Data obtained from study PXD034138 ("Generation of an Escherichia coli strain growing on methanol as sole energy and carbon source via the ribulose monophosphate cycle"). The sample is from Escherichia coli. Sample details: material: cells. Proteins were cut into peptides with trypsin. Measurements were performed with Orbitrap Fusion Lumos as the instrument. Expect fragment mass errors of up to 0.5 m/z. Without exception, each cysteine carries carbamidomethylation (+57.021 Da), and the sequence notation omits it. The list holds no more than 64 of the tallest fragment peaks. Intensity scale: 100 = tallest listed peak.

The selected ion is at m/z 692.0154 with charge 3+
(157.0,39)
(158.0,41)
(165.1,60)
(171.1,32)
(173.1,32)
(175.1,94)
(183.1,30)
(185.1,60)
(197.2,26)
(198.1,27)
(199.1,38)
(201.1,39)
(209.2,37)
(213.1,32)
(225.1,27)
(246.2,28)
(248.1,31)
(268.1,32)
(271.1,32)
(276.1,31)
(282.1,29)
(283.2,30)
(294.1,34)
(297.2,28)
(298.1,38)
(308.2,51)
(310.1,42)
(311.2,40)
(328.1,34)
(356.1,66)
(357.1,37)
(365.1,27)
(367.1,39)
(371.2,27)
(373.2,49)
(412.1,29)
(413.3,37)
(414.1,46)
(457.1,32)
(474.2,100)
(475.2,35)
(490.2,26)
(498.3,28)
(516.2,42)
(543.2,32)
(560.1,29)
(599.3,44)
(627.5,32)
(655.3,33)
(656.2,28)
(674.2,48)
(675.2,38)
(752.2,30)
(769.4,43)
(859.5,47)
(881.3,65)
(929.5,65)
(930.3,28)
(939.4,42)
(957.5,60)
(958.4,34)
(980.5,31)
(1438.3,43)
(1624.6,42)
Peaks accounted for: 175.1 [y1 +R], 276.1 [y2 +T], 373.2 [y3 +P], 474.2 [y4 +T], 752.2 [y6 +YD], 881.3 [y7 +E], 980.5 [y8 +V], 271.1 [b2 +(carb)-AR], 328.1 [b3 +G], 655.3 [b6 +ITI], 769.4 [b7 +N], 957.5 [b9 +TS], 310.1 [b3-18], 475.2 [y4 13C], 958.4 [b9 13C]
Match: (carb)-ARGITINTSHVEYDTPTR
Estimated confidence: probable, 85%
Other candidates: something unlisted (outside chance, 15%)
Elemental formula: C87H140N28O31; Theoretical neutral mass: 2073.0239 Da; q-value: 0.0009; Precursor neutral mass: 2073.024 Da; Stretches of unproven order: A1-R2, I4-I6, T8-S9, Y13-D14